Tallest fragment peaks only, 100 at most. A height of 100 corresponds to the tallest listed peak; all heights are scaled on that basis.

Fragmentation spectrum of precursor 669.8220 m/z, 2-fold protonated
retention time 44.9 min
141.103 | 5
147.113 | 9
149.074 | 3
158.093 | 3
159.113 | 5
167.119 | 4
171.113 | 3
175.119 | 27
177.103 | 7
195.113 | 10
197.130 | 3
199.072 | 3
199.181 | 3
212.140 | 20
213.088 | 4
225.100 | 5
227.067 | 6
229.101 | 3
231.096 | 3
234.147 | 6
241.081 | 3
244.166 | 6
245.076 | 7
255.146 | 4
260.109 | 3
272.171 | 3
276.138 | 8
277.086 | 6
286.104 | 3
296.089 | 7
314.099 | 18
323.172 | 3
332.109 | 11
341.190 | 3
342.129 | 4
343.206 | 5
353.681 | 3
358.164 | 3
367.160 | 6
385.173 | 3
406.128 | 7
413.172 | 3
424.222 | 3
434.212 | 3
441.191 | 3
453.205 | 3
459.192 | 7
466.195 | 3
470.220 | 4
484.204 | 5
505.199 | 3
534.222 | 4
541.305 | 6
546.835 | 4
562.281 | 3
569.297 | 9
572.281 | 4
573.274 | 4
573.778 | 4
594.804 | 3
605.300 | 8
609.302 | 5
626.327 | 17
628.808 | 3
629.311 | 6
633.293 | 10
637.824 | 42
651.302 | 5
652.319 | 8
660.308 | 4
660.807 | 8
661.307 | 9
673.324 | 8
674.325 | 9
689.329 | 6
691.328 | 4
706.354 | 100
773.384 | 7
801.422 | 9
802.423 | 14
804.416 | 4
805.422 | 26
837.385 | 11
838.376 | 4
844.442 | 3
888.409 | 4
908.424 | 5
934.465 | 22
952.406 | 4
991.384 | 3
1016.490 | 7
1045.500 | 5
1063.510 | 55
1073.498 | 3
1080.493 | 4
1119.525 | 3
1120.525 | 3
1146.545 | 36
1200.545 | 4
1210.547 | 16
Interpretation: KM(+15.99)EEVPSAFER
Assignment confidence: confident
Lower-ranked matches: none close
Calculated monoisotopic mass: 1337.6286 Da | Error: +0.7 ppm | Share of listed intensity explained: 52% | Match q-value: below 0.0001 | Residues whose order the peaks leave open: S7-A8, F9-E10
Fragment ions: 706.354: y6+ | 1063.510: y9+ | 637.824: precursor-CH4SO++ | 1146.545: y10-CH4SO+ | 175.119: y1+ | 805.422: y7+ | 934.465: y8+ | 212.140: b2-CH4SO+ | 1210.547: y10+ | 633.293: b5+ | 661.307: precursor-NH3++ | 569.297: b5-CH4SO+ | 276.138: b2+ | 605.300: a5+ | 406.128: internal-M(+15.99)EE | 689.329: y6-NH3+ | 1045.500: y9-H2O+ | 609.302: y5+ | 888.409: b8+ | 534.222: b4+ | 353.681: y6++ | 158.093: y1-NH3+ | 358.164: internal-EEV | 505.199: internal-M(+15.99)EEV

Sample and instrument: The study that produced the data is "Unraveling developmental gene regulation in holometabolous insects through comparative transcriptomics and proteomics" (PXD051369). The origin of the sample is Bombyx mori. The sample was digested using trypsin. The peptide ions were fragmented by HCD; the mass spectrometer was Orbitrap Exploris 480.